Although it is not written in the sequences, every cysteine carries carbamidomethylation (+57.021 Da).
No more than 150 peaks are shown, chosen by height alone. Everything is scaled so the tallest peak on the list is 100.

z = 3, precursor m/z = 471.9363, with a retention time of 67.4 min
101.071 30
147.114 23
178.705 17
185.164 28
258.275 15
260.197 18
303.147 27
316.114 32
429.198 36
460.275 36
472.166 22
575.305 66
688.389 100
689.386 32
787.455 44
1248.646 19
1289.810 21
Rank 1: GAQSAVLVIDEAIK (90%)
PTMs: none
Formula: C62H108N16O21
Cleavages seen: 6 of 13
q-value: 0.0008
Order taken from the database: G1-L7, E11-A12
Interpreted peaks: a2+ at 101.07, y1+ at 147.11, y2+ at 260.20, int. DEA at 316.11, int. IDEA at 429.20, y4+ at 460.28, y5+ at 575.31, y6+ at 688.39, y7+ at 787.46

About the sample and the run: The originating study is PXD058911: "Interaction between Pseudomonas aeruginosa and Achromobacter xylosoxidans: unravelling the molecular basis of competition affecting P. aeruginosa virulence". Organisms in this study: Pseudomonas aeruginosa and Achromobacter xylosoxidans. Protein cleavage by trypsin. Measurements were performed with Q Exactive HF as the instrument.